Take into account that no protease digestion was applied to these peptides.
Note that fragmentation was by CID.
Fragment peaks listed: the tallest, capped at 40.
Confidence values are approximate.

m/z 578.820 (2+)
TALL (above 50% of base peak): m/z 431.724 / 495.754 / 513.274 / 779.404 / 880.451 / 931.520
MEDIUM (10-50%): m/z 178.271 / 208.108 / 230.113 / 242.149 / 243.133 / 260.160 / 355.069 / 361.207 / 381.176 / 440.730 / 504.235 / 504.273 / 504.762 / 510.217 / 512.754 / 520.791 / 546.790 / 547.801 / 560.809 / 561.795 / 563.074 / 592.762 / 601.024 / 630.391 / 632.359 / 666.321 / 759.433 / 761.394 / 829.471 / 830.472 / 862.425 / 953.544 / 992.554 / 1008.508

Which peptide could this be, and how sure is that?
QPTAERITQL
Match confidence: 0.99
Other candidates: none found

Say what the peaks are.
208.108 = b2-18; 230.113 = internal-TQ; 242.149 = y2-18; 243.133 = y2-17; 260.160 = y2; 361.207 = y3; 381.176 = b4-17; 440.730 = b8-17^2; 504.762 = b9-17^2; 510.217 = b5-17; 513.274 = b9^2; 630.391 = y5; 666.321 = b6-17; 759.433 = y6; 779.404 = b7-17; 830.472 = y7; 880.451 = b8-17; 931.520 = y8; 1008.508 = b9-17

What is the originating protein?
2-aminomuconic semialdehyde dehydrogenase (ALDH8A1, Q9H2A2), residues 233 to 242.

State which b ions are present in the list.
b9.

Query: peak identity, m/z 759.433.
That's y6 at m/z 759.433, in other words the last 6 residues (ERITQL), charge 1+.

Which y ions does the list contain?
y2, y3, y5, y6, y7 and y8.